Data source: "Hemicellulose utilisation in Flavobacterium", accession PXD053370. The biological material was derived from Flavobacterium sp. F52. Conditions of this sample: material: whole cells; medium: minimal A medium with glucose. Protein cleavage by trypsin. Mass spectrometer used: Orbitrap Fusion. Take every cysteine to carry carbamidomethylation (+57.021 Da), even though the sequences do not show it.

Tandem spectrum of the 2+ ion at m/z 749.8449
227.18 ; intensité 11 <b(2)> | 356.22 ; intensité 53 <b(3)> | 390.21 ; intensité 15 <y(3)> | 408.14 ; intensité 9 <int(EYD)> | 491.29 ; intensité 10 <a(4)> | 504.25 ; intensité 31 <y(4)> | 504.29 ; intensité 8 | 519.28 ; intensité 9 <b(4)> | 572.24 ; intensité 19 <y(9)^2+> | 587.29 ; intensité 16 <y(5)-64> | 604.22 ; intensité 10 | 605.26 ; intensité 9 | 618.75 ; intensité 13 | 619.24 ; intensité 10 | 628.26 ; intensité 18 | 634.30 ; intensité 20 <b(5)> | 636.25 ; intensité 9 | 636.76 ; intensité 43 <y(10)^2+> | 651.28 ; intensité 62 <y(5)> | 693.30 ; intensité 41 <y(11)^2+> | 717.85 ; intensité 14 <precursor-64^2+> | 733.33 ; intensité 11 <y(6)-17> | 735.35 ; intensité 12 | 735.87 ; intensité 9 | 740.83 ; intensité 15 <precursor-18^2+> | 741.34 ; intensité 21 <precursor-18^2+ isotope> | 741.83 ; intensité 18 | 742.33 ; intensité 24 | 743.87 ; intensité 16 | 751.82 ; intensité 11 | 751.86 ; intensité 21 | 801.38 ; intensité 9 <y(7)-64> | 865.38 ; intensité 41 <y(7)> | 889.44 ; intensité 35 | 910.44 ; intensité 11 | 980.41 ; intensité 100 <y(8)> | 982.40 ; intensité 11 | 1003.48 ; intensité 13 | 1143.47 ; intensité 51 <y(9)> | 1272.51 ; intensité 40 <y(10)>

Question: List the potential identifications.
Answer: LLEYDDVM(ox)NSQR
Posterior probability: 0.99

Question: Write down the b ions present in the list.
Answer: b2, b3, b4 and b5.